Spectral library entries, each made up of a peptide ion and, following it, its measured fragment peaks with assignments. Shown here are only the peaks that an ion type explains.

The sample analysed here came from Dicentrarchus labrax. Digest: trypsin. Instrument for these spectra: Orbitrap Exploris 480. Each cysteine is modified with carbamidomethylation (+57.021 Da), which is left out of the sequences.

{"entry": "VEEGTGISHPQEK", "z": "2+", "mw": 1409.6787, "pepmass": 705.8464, "peaks": [[501.2669, 1000, "y4"], [229.1182, 946, "b2"], [201.1234, 817, "a2"], [1053.5328, 539, "y10"], [1182.5762, 531, "y11"], [895.4627, 523, "y8"], [725.3572, 506, "y6"], [582.7841, 264, "y11-H2O^2"], [591.7890, 259, "y11^2"], [638.3207, 212, "y5"], [996.5064, 205, "y9"], [647.3057, 204, "y12-H2O^2"], [527.2685, 179, "y10^2"], [656.3119, 171, "y12^2"], [1164.5679, 169, "y11-H2O"], [258.1442, 147, "y2-H2O"], [147.1129, 139, "y1"], [276.1548, 120, "y2"], [696.8437, 114, "parent-H2O^2"], [838.4415, 99, "y7"], [129.1019, 99, "y1-H2O"], [358.1606, 91, "b3"], [259.0919, 91, "internal EE"], [387.1874, 85, "y3-NH3"], [620.3150, 85, "y5-H2O"], [1311.6237, 83, "y12"], [130.0865, 62, "y1-NH3"], [1035.5231, 58, "y10-H2O"], [355.1614, 58, "internal PQE"], [498.7605, 58, "y9^2"], [241.0819, 57, "internal EE-H2O"], [226.1199, 57, "internal PQ"], [1293.6161, 55, "y12-H2O"]]}
ID confidence: 0.99

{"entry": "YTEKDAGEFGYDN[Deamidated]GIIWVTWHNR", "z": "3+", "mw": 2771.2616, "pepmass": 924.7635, "peaks": [[998.4969, 1000, "y7"], [713.3482, 798, "y5"], [1111.5824, 636, "y8"], [812.4193, 567, "y6"], [136.0758, 564, "immonium Y"], [159.0916, 441, "immonium W"], [612.3016, 282, "y4"], [120.0810, 258, "immonium F"], [426.2216, 243, "y3"], [499.7542, 223, "y7^2"], [1098.4744, 165, "b10"], [289.1611, 155, "y2"], [1548.6143, 152, "b14"], [894.3806, 150, "b8"], [175.1185, 141, "y1"], [556.2948, 134, "y8^2"], [247.1082, 121, "b2-H2O"], [774.8143, 118, "b14^2"], [1281.6803, 117, "y10"], [1041.4641, 112, "b9"], [1396.7158, 112, "y11"], [237.1240, 101, "a2"], [300.1710, 94, "internal IW"], [708.3199, 93, "b6"], [1661.7175, 89, "b15"], [981.4648, 80, "y7-NH3"], [637.2872, 78, "b5"]]}
ID confidence: 0.95